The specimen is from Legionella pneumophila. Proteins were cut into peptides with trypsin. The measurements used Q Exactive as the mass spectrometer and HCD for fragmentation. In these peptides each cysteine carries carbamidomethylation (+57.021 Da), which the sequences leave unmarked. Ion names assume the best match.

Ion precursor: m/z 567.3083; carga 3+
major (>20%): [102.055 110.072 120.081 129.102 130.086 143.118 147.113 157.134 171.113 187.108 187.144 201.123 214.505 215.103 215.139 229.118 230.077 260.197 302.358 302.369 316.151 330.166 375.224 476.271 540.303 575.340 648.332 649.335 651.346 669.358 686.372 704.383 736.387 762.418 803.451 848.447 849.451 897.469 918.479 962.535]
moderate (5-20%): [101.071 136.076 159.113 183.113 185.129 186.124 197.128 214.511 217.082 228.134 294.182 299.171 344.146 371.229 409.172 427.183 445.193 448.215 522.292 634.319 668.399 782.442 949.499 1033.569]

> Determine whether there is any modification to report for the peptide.
None to report.

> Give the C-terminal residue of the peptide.
K, lysine.

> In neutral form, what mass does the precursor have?
It comes to 1698.903 Da, via (m/z − 1.00728) × 3.

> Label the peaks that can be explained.
147.113: y1 | 260.197: y2 | 375.224: y3 | 476.271: y4 | 575.340: y5 | 704.383: y6 | 803.451: y7 | 918.479: y8 | 230.077: b2 | 669.358: b6 | 782.442: b7 | 897.469: b8 | 129.102: y1-H2O | 130.086: y1-NH3 | 686.372: y6-H2O | 651.346: b6-H2O | 316.151: internal VTD | 330.166: internal TLD | 344.146: internal DVE | 445.193: internal EVTD | 540.303: internal PLTLD | 102.055: imm E

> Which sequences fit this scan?
DNKPLTLDVEVTDIK
Conf.: high

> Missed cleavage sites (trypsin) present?
No, none.

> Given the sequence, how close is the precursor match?
Against the calculated m/z of 567.3086, the error is -0.5 ppm.

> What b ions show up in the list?
b2, b6, b7 and b8.

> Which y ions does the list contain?
y1, y2, y3, y4, y5, y6, y7 and y8.